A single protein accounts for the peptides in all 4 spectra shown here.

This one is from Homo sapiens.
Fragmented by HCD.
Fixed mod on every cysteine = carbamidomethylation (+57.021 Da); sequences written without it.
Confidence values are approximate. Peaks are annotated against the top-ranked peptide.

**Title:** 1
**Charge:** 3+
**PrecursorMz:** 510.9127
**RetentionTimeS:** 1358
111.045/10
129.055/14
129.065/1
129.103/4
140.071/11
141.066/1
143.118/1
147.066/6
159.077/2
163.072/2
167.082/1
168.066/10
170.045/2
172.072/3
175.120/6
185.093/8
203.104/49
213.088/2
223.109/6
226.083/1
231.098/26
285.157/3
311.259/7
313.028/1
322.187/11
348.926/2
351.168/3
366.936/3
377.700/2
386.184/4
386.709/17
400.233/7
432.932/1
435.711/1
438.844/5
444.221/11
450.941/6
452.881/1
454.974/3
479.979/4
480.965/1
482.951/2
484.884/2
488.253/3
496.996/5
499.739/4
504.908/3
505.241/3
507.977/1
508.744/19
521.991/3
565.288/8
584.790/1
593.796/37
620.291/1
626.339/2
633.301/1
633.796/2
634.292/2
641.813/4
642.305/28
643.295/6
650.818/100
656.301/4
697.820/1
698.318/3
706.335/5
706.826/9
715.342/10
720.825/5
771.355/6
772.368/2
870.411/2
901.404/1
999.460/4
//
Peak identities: 175.120 (y1 +R), 400.233 (y3 +PQ), 322.187 (y5++ +SR), 386.709 (y6++ +E), 444.221 (y7++ +D), 508.744 (y8++ +E), 565.288 (y9++ +L), 593.796 (y10++ +G), 650.818 (y11++ +N), 715.342 (y12++ +E), 231.098 (b2 +TE), 626.339 (y5-NH3), 377.700 (y6-H2O++), 870.411 (y7-NH3), 435.711 (y7-NH3++), 999.460 (y8-NH3), 499.739 (y8-H2O++), 584.790 (y10-H2O++), 641.813 (y11-H2O++), 642.305 (y11-NH3++), 706.335 (y12-H2O++), 706.826 (y12-NH3++), 213.088 (b2-H2O), 203.104 (a2), 504.908 (precursor-H2O+++), 505.241 (precursor-NH3+++), 172.072 (int. NG), 285.157 (int. NGL)
Candidate: TENGLEDESRPQR (0.99)

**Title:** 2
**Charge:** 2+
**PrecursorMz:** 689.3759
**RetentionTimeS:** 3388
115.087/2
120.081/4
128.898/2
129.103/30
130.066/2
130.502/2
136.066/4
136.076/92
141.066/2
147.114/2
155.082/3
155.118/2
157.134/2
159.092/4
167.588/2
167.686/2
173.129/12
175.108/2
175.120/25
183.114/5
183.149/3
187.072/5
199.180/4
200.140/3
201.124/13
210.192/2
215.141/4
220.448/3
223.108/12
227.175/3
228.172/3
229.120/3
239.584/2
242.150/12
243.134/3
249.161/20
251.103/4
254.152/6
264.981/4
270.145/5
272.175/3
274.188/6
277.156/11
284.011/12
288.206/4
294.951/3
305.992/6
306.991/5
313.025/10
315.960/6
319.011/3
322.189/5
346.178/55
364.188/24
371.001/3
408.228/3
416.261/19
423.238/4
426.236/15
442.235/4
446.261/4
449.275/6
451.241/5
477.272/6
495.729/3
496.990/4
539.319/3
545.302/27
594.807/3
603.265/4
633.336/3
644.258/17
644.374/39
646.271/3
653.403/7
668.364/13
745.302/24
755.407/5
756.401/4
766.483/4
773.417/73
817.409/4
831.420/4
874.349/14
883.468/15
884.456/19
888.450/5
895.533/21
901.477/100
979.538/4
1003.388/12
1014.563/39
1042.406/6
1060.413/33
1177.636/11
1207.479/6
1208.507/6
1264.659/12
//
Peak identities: 175.120 (y1 +R), 288.206 (y2 +L), 416.261 (y3 +Q), 545.302 (y4 +E), 644.374 (y5 +V), 773.417 (y6 +E), 901.477 (y7 +Q), 451.241 (y7++), 1014.563 (y8 +L), 1177.636 (y9 +Y), 1264.659 (y10 +S), 201.124 (b2 +LS), 364.188 (b3 +Y), 477.272 (b4 +L), 755.407 (y6-H2O), 883.468 (y7-H2O), 884.456 (y7-NH3), 442.235 (y7-H2O++), 183.114 (b2-H2O), 346.178 (b3-H2O), 173.129 (a2), 449.275 (a4), 223.108 (int. SY-CO), 229.120 (int. EV), 242.150 (int. LQ), 249.161 (int. YL-CO), 251.103 (int. SY), 277.156 (int. YL), 136.076 (imm. Y)
Candidate: LSYLQEVEQLR (0.99)

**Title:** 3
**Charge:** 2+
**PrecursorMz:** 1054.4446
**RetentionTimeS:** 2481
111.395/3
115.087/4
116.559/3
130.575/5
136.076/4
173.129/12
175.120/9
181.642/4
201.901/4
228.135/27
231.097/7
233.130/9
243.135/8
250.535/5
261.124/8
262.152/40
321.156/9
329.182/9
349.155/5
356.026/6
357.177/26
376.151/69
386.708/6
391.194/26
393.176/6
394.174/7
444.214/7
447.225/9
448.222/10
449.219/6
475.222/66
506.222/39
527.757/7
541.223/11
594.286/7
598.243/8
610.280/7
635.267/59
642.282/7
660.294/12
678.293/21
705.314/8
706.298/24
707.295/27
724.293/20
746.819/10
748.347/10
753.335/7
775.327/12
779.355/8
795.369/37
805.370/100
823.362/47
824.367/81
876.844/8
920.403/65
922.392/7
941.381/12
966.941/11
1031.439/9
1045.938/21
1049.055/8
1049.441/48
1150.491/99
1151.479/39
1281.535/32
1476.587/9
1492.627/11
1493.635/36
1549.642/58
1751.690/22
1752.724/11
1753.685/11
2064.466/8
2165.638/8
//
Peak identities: 175.120 (y1 +R), 262.152 (y2 +S), 391.194 (y3 +E), 506.222 (y4 +D), 635.267 (y5 +E), 748.347 (y6 +L), 805.370 (y7 +G), 920.403 (y8 +N[Deamidated]), 1049.441 (y9 +E), 1150.491 (y10 +T), 1281.535 (y11 +M), 1492.627 (y13 +PN), 746.819 (y13++), 1549.642 (y14 +G), 775.327 (y14++), 1751.690 (y16 +SD), 228.135 (b3 +GGL), 357.177 (b4 +E), 444.214 (b5 +S), 1031.439 (y9-H2O), 541.223 (b6-H2O), 598.243 (b7-H2O), 941.381 (b10-NH3), 329.182 (a4), 1045.938 (precursor-NH3++), 231.097 (int. TE), 243.135 (int. LE)
Candidate: GGLESDGPNMTEN[Deamidated]GLEDESR (0.99)

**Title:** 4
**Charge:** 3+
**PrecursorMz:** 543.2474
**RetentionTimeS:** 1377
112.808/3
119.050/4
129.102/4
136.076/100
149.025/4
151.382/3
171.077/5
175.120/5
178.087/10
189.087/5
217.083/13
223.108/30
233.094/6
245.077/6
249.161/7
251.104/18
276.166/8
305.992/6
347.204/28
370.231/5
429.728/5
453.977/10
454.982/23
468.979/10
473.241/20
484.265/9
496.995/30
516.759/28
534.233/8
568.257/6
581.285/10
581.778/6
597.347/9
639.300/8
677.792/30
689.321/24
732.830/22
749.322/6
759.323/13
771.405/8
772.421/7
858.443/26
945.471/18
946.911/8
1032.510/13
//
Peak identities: 175.120 (y1 +R), 276.166 (y2 +T), 347.204 (y3 +A), 484.265 (y4 +H), 597.347 (y5 +L), 771.405 (y7 +SS), 858.443 (y8 +S), 429.728 (y8++), 945.471 (y9 +S), 473.241 (y9++), 1032.510 (y10 +S), 516.759 (y10++), 581.285 (y11++ +E), 689.321 (y13++ +TD), 732.830 (y14++ +S), 251.104 (b2 +YS), 233.094 (b2-H2O), 223.108 (a2), 171.077 (int. ST-H2O), 189.087 (int. ST), 217.083 (int. TD), 245.077 (int. DE), 136.076 (imm. Y)
Candidate: YSTDESSSSSLHATR (0.99)

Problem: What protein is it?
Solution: RNA-binding protein FXR2 (FXR2, P51116).

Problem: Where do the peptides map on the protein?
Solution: LSYLQEVEQLR (365-375), YSTDESSSSSLHATR (409-423), GGLESDGPNMTENGLEDESR (562-581), TENGLEDESRPQR (572-584).

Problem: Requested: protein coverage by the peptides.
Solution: The covered part amounts to 49 of 673 residues (7%).